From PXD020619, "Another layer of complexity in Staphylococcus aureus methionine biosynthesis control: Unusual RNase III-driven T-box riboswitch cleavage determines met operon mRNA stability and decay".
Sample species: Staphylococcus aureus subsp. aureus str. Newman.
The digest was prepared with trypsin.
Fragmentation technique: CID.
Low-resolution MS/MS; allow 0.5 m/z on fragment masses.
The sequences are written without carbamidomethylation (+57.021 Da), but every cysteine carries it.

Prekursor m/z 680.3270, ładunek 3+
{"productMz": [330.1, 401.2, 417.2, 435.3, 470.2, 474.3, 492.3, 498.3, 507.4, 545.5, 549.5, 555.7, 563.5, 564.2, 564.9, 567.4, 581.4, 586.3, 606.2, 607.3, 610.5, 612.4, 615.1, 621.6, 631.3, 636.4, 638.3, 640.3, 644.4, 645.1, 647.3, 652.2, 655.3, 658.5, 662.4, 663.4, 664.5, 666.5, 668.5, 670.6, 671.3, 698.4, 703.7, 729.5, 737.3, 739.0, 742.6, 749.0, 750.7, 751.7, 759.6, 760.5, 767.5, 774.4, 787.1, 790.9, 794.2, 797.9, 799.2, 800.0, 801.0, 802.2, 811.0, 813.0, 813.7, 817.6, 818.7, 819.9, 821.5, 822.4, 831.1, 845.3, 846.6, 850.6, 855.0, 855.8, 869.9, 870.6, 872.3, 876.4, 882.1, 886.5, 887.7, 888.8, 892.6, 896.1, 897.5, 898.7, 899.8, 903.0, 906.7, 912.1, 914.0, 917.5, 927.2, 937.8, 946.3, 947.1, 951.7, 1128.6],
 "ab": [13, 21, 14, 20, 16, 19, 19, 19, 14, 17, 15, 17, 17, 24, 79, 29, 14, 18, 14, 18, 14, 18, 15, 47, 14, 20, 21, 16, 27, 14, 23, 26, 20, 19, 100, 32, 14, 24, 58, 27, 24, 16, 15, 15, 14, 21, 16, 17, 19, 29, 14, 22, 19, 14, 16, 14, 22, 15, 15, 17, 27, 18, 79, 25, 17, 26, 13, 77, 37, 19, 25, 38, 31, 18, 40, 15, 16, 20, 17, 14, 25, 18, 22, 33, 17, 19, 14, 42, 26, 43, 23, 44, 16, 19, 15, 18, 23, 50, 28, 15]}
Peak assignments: 492.3 (y4) | 563.5 (y5 +A) | 951.7 (y8 +EQM) | 819.9 (y15++) | 912.1 (y17++ +LA) | 498.3 (b5) | 760.5 (b7 +YV) | 817.6 (b8 +G) | 888.8 (b9 +A) | 739.0 (b14++) | 947.1 (b18++) | 818.7 (b8 13C)
ID: TDLAPYVGASLEQMAEDTK [0.99]
Calculated mass: 2037.9565 Da | Mass error: +1.3 ppm | Share of listed intensity explained: 15% | Bond coverage: 10 of 18 | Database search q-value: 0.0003 | From protein: Urease accessory protein UreG (ureG, A6QJD3) | Protein positions: 150-168 | Organism: Staphylococcus aureus | Observed mass: 2037.959 Da | Order not fixed by the main ion series: T1-D2, L3-A4, Y6-V7, S10-L11, E12-M14, E16-T18